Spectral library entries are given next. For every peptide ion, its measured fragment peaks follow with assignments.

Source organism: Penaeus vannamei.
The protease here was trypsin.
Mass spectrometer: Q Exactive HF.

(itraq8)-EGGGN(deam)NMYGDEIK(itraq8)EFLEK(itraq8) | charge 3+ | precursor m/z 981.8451
```
1. 110.072, 82
2. 136.076, 302 <immonium Y>
3. 139.086, 65
4. 141.093, 80
5. 143.101, 270
6. 145.100, 338
7. 145.110, 149
8. 147.101, 60
9. 158.081, 54
10. 159.091, 71
11. 160.088, 54
12. 161.110, 89
13. 163.111, 201
14. 175.119, 59
15. 188.111, 93
16. 201.182, 1000
17. 203.183, 100
18. 205.190, 59
19. 219.192, 761
20. 221.193, 85
21. 226.118, 57
22. 227.102, 59
23. 229.155, 65
24. 245.111, 77
25. 253.079, 224
26. 305.209, 215 <cleaved tag>
27. 433.258, 53
28. 434.252, 450 <b1+>
29. 451.316, 457 <y1+>
30. 491.280, 79 <b2+>
31. 548.295, 54 <b3+>
32. 562.345, 52 <y2-H2O+>
33. 565.359, 78
34. 580.359, 140 <y2+>
35. 605.314, 86 <b4+>
36. 623.334, 85
37. 647.362, 81
38. 693.442, 118 <y3+>
39. 720.343, 480 <b5+>
40. 746.430, 115
41. 757.976, 69 <y7++>
42. 822.494, 125 <y8++>
43. 834.393, 134 <b6+>
44. 840.517, 136 <y4+>
45. 909.938, 53
46. 951.542, 56 <y5-H2O+>
47. 965.426, 150 <b7+>
48. 969.553, 152 <y5+>
49. 976.173, 60 <parent-NH3+++>
50. 987.986, 56 <b13++>
51. 1052.510, 89 <b14++>
52. 1112.596, 129 <y13++>
53. 1113.566, 60
54. 1126.048, 63 <b15++>
55. 1128.506, 53 <b8+>
56. 1255.616, 62 <y17++>
57. 1256.137, 54
58. 1300.537, 106 <b10+>
59. 1311.155, 61
60. 1320.159, 204
61. 1363.166, 83
62. 1401.231, 79
63. 1429.577, 84 <b11+>
64. 1542.681, 59 <b12+>
```
P(correct): 99%

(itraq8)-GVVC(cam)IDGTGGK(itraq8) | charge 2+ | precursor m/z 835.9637
```
1. 139.086, 89
2. 141.093, 610
3. 145.100, 38
4. 147.110, 628
5. 149.116, 97
6. 159.104, 168
7. 186.103, 34
8. 190.152, 44
9. 201.182, 66
10. 203.183, 733
11. 205.190, 131
12. 217.118, 86
13. 219.193, 59
14. 221.194, 578
15. 223.200, 107
16. 304.225, 43
17. 305.205, 401
18. 362.227, 419 <b1+>
19. 390.295, 153
20. 418.290, 1000
21. 428.309, 363
22. 429.312, 503
23. 433.302, 265 <a2+>
24. 451.312, 115 <y1+>
25. 461.295, 504 <b2+>
26. 489.363, 51
27. 490.367, 63
28. 508.334, 66 <y2+>
29. 517.358, 438
30. 518.361, 622
31. 532.371, 53 <a3+>
32. 560.365, 294 <b3+>
33. 565.354, 124 <y3+>
34. 574.380, 83
35. 575.382, 128
36. 590.378, 55
37. 591.414, 60
38. 600.396, 117
39. 601.399, 305
40. 618.406, 256
41. 619.409, 625
42. 629.387, 57
43. 666.401, 40 <y4+>
44. 689.442, 46
45. 692.400, 52 <a4+>
46. 720.395, 184 <b4+>
47. 723.424, 315 <y5+>
48. 791.495, 37
49. 817.512, 51
50. 833.480, 72 <b5+>
51. 838.451, 124 <y6+>
52. 948.506, 209 <b6+>
53. 951.534, 54 <y7+>
54. 1005.521, 41 <b7+>
55. 1062.542, 31
56. 1111.563, 109 <y8+>
57. 1210.639, 88 <y9+>
58. 1220.614, 43 <b10+>
59. 1238.640, 31
60. 1348.710, 34
61. 1366.722, 310
62. 1450.733, 65
63. 1506.804, 48
64. 1524.818, 87
```
P(correct): 99%

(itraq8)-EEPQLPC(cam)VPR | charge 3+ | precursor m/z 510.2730
```
1. 101.071, 30 <immonium Q>
2. 102.055, 30 <immonium E>
3. 139.086, 24
4. 140.081, 16
5. 141.093, 24
6. 147.110, 39
7. 149.116, 21
8. 153.107, 33
9. 158.092, 14 <y1-NH3+>
10. 159.103, 16
11. 167.081, 17
12. 175.119, 56 <y1+>
13. 183.150, 37
14. 198.124, 20 <int(PQ-CO)>
15. 203.183, 24
16. 208.621, 16
17. 209.092, 48
18. 212.140, 18
19. 219.190, 14
20. 219.602, 24
21. 219.626, 15
22. 221.194, 32
23. 226.094, 14
24. 226.118, 259 <int(PQ)>
25. 230.096, 42 <int(PC(cam)-CO)>
26. 255.145, 107 <y2-NH3+>
27. 258.090, 144 <int(PC(cam))>
28. 266.150, 47
29. 272.171, 124 <y2+>
30. 294.180, 18
31. 305.207, 32
32. 314.665, 288 <y5++>
33. 326.170, 21
34. 330.677, 18
35. 337.148, 17
36. 339.197, 23
37. 354.213, 14 <y3-NH3+>
38. 357.158, 89 <int(PC(cam)V)>
39. 371.242, 68 <y3+>
40. 406.255, 20 <a1+>
41. 433.246, 14
42. 434.182, 17
43. 434.249, 316 <b1+>
44. 531.270, 169 <y4+>
45. 535.296, 87 <a2+>
46. 537.315, 41
47. 545.280, 41 <b2-H2O+>
48. 562.287, 36
49. 563.291, 700 <b2+>
50. 580.284, 17
51. 611.292, 29 <y5-NH3+>
52. 628.323, 1000 <y5+>
53. 660.342, 51 <b3+>
54. 677.368, 53
55. 678.381, 13
56. 741.409, 150 <y6+>
57. 760.407, 90
58. 770.396, 26 <b4-H2O+>
59. 788.402, 330 <b4+>
60. 852.449, 27 <y7-NH3+>
61. 869.465, 27 <y7+>
62. 873.494, 27 <a5+>
63. 901.486, 17 <b5+>
64. 966.523, 16 <y8+>
```
P(correct): 99%